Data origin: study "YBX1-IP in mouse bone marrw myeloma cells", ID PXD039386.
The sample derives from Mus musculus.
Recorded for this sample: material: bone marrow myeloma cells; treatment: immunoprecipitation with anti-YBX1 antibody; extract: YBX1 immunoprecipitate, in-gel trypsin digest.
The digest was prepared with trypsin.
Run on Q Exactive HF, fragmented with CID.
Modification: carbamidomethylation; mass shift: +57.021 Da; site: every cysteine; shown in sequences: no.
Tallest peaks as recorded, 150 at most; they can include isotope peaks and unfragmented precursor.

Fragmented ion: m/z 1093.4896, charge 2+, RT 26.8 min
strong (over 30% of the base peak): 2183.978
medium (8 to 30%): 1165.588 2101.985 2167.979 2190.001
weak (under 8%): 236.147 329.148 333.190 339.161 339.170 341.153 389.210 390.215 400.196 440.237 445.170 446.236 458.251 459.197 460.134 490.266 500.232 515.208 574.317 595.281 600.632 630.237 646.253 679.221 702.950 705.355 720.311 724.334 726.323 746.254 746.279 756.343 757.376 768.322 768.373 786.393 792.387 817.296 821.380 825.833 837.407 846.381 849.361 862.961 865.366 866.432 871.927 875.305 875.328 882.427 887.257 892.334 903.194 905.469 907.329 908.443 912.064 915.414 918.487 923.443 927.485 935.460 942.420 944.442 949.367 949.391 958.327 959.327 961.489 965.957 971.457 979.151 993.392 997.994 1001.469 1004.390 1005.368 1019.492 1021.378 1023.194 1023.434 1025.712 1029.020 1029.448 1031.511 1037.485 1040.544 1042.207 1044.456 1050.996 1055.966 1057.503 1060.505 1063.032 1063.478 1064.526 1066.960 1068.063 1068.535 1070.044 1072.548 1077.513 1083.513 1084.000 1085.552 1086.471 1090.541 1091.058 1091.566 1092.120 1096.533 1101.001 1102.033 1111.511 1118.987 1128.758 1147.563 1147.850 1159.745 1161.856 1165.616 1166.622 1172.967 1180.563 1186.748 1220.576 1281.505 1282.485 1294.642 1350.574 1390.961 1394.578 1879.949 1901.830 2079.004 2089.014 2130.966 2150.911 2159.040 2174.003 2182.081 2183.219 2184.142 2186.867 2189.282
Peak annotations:
490.266,y4+
515.208,b5+
630.237,b6+
705.355,y6+
792.387,y7+
875.305,b8-NH3+
892.334,b8+
905.469,y8+
1021.378,b9+
1068.535,y9+
1165.588,y10+
1281.505,b11+
1294.642,y11+
1394.578,b12+
Peptide candidates:
  DAVNDDDFEPYLSSQTNQK [0.90]
Molecular formula: C92H136N24O38 | Theoretical neutral mass: 2184.9447 Da | Mass error: +9.1 ppm | Bonds covered: 9 of 18 | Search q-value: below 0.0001 | Source protein: Isoform 3 of YTH domain-containing family protein 3 (Ythdf3, Q8BYK6-3) | Location: 28-46